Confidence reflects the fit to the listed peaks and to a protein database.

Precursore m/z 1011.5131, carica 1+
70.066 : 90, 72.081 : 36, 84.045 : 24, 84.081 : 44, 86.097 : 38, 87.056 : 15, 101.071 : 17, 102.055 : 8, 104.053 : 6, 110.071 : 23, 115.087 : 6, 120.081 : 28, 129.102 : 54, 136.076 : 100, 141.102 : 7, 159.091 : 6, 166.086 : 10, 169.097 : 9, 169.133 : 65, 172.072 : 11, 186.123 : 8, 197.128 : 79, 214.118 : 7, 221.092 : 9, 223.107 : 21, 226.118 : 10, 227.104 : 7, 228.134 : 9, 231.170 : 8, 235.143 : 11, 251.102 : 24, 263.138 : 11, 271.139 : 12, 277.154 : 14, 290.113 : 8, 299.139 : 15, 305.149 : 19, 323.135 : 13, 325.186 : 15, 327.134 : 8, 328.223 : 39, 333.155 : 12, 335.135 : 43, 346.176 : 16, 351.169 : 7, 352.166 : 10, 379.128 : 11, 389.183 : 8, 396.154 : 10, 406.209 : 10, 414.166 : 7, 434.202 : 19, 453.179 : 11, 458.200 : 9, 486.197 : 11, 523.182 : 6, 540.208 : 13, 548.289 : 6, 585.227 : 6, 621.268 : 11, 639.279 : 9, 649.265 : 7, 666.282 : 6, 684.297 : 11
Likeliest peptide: SYYGNVPVI
Conf.: high, 99%
PTMs: none; Theoretical neutral mass: 1010.5073 Da; Error: -1.5 ppm; Matched intensity: 40%; Cleavages seen: 5 of 8; Protein: Putative pre-mRNA-splicing factor ATP-dependent RNA helicase DHX32 (DHX32, Q7L7V1); Residues: 227-235; Organism: Homo sapiens; Order not fixed by the main ion series: S1-Y2, G4-N5, V8-I9
Annotation: 70.07 -> imm(P), 72.08 -> imm(V), 86.10 -> imm(L/I), 87.06 -> imm(N), 136.08 -> imm(Y), 223.11 -> a2, 231.17 -> y2, 251.10 -> b2, 271.14 -> internal GNV, 328.22 -> y3, 335.14 -> internal YGN, 414.17 -> b3, 434.20 -> internal YGNV, 453.18 -> b4-18, 585.23 -> b5, 666.28 -> b6-18, 684.30 -> b6

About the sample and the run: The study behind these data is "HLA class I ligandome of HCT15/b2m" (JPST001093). Material from Homo sapiens was analysed. Keep in mind that nobody digested this sample with a protease before measuring it. The instrument used was Q Exactive.